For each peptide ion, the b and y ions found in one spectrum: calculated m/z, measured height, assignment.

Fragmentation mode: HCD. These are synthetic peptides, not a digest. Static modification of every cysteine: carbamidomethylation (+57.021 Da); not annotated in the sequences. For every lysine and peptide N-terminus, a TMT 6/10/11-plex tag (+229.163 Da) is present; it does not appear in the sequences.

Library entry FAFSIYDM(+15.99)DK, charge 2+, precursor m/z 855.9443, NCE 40
Mz 376.276 Int 100 = y1
Mz 377.239 Int 82 = b1
Mz 448.276 Int 82 = b2
Mz 491.303 Int 20 = y2
Mz 595.344 Int 56 = b3
Mz 638.338 Int 5 = y3
Mz 682.376 Int 79 = b4
Mz 753.365 Int 2 = y4
Mz 795.460 Int 28 = b5
Mz 916.428 Int 2 = y5
Mz 958.524 Int 11 = b6
Mz 1073.551 Int 31 = b7
Mz 1116.544 Int 1 = y7
Mz 1263.613 Int 1 = y8
Mz 1334.650 Int 1 = y9

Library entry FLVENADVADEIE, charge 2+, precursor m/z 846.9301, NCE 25
Mz 148.060 Int 13 = y1
Mz 261.145 Int 69 = y2
Mz 377.239 Int 4 = b1
Mz 390.187 Int 6 = y3
Mz 490.323 Int 10 = b2
Mz 505.214 Int 6 = y4
Mz 576.251 Int 10 = y5
Mz 589.391 Int 35 = b3
Mz 675.320 Int 2 = y6
Mz 718.434 Int 21 = b4
Mz 832.477 Int 17 = b5
Mz 903.514 Int 35 = b6
Mz 1018.541 Int 100 = b7
Mz 1117.609 Int 87 = b8
Mz 1188.646 Int 40 = b9
Mz 1303.673 Int 17 = b10
Mz 1432.716 Int 38 = b11

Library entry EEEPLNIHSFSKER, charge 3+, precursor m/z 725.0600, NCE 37
Mz 175.119 Int 55 = y1
Mz 304.162 Int 4 = y2
Mz 331.213 Int 14 = y3++
Mz 359.213 Int 25 = b1
Mz 488.255 Int 33 = b2
Mz 491.780 Int 6 = y6++
Mz 560.309 Int 25 = y7++
Mz 616.851 Int 9 = y8++
Mz 617.298 Int 100 = b3
Mz 639.830 Int 7 = b9++
Mz 673.873 Int 9 = y9++
Mz 713.364 Int 7 = b10++
Mz 714.351 Int 12 = b4
Mz 748.451 Int 12 = y4
Mz 778.941 Int 33 = y11++
Mz 827.435 Int 37 = b5
Mz 843.462 Int 9 = y12++
Mz 895.520 Int 19 = y5
Mz 935.509 Int 5 = b12++
Mz 941.478 Int 79 = b6
Mz 982.552 Int 53 = y6
Mz 1000.030 Int 24 = b13++
Mz 1054.562 Int 28 = b7
Mz 1119.611 Int 41 = y7
Mz 1232.695 Int 7 = y8
Mz 1556.875 Int 7 = y11

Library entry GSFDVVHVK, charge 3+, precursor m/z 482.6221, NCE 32
Mz 287.192 Int 1 = b1
Mz 306.705 Int 83 = y3++
Mz 356.239 Int 8 = y4++
Mz 374.224 Int 3 = b2
Mz 376.276 Int 96 = y1
Mz 405.774 Int 9 = y5++
Mz 463.287 Int 1 = y6++
Mz 475.344 Int 100 = y2
Mz 486.261 Int 24 = b7++
Mz 521.292 Int 7 = b3
Mz 535.795 Int 4 = b8++
Mz 612.403 Int 58 = y3
Mz 636.319 Int 98 = b4
Mz 711.471 Int 7 = y4
Mz 735.387 Int 67 = b5
Mz 834.456 Int 56 = b6
Mz 971.515 Int 1 = b7

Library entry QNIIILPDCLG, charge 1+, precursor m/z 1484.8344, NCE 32
Mz 358.229 Int 7 = b1
Mz 472.272 Int 16 = b2
Mz 561.234 Int 6 = y5
Mz 585.356 Int 44 = b3
Mz 674.318 Int 3 = y6
Mz 698.440 Int 82 = b4
Mz 811.524 Int 100 = b5
Mz 924.608 Int 63 = b6
Mz 1136.688 Int 5 = b8
Mz 1296.718 Int 2 = b9
Mz 1409.802 Int 1 = b10

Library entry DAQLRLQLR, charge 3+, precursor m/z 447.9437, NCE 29
Mz 175.119 Int 49 = y1
Mz 265.176 Int 5 = y4++
Mz 288.203 Int 7 = y2
Mz 343.227 Int 3 = y5++
Mz 345.197 Int 46 = b1
Mz 399.769 Int 4 = y6++
Mz 407.243 Int 23 = b5++
Mz 416.262 Int 19 = y3
Mz 463.785 Int 12 = b6++
Mz 499.317 Int 100 = y8++
Mz 527.814 Int 69 = b7++
Mz 529.346 Int 39 = y4
Mz 544.293 Int 40 = b3
Mz 584.356 Int 52 = b8++
Mz 657.377 Int 7 = b4

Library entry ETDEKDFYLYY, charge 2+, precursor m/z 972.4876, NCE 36
Mz 182.081 Int 1 = y1
Mz 345.145 Int 4 = y2
Mz 359.213 Int 11 = b1
Mz 460.260 Int 4 = b2
Mz 531.298 Int 4 = b5++
Mz 575.287 Int 28 = b3
Mz 588.811 Int 100 = b6++
Mz 662.345 Int 43 = b7++
Mz 704.330 Int 7 = b4
Mz 743.877 Int 48 = b8++
Mz 800.419 Int 18 = b9++
Mz 881.951 Int 3 = b10++
Mz 1176.615 Int 5 = b6
Mz 1240.645 Int 1 = y7
Mz 1323.683 Int 2 = b7
Mz 1369.688 Int 1 = y8
Mz 1486.747 Int 1 = b8

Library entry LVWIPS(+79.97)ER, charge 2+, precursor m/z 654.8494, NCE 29
Mz 175.119 Int 65 = y1
Mz 304.162 Int 50 = y2
Mz 343.254 Int 78 = b1
Mz 442.323 Int 52 = b2
Mz 628.402 Int 51 = b3
Mz 741.486 Int 100 = b4

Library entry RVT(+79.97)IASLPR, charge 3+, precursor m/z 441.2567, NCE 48
Mz 175.119 Int 68 = y1
Mz 193.639 Int 100 = b1++
Mz 243.174 Int 4 = b2++
Mz 272.172 Int 56 = y2
Mz 333.681 Int 2 = b3++
Mz 385.256 Int 13 = y3
Mz 386.271 Int 19 = b1
Mz 472.288 Int 41 = y4
Mz 485.340 Int 6 = b2
Mz 543.325 Int 48 = y5
Mz 656.409 Int 13 = y6

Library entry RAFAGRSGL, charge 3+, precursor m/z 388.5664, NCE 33
Mz 132.102 Int 67 = y1
Mz 189.123 Int 41 = y2
Mz 193.639 Int 93 = b1++
Mz 229.158 Int 20 = b2++
Mz 276.155 Int 10 = y3
Mz 280.661 Int 9 = y6++
Mz 302.692 Int 13 = b3++
Mz 338.211 Int 14 = b4++
Mz 354.195 Int 3 = y7++
Mz 366.721 Int 31 = b5++
Mz 386.271 Int 3 = b1
Mz 432.257 Int 5 = y4
Mz 444.772 Int 4 = b6++
Mz 489.278 Int 100 = y5
Mz 516.799 Int 3 = b8++
Mz 560.315 Int 97 = y6
Mz 707.383 Int 20 = y7
Mz 732.435 Int 3 = b5
Mz 778.421 Int 15 = y8

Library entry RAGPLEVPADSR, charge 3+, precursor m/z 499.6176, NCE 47
Mz 175.119 Int 29 = y1
Mz 193.639 Int 8 = b1++
Mz 229.158 Int 1 = b2++
Mz 257.669 Int 11 = b3++
Mz 262.151 Int 100 = y2
Mz 273.138 Int 8 = y5++
Mz 306.195 Int 19 = b4++
Mz 362.737 Int 16 = b5++
Mz 377.178 Int 9 = y3
Mz 386.271 Int 6 = b1
Mz 427.258 Int 55 = b6++
Mz 448.215 Int 20 = y4
Mz 457.308 Int 2 = b2
Mz 476.793 Int 9 = b7++
Mz 514.330 Int 3 = b3
Mz 525.319 Int 2 = b8++
Mz 545.268 Int 44 = y5
Mz 611.383 Int 4 = b4
Mz 618.351 Int 2 = b10++
Mz 644.336 Int 6 = y6
Mz 724.467 Int 5 = b5
Mz 773.379 Int 3 = y7
Mz 853.509 Int 15 = b6
Mz 886.463 Int 1 = y8

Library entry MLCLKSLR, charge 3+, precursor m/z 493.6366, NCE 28
Mz 175.119 Int 90 = y1
Mz 361.211 Int 20 = b1
Mz 474.295 Int 20 = b2
Mz 503.307 Int 10 = y6++
Mz 552.837 Int 90 = b5++
Mz 559.849 Int 40 = y7++
Mz 596.353 Int 90 = b6++
Mz 634.325 Int 30 = b3
Mz 652.895 Int 100 = b7++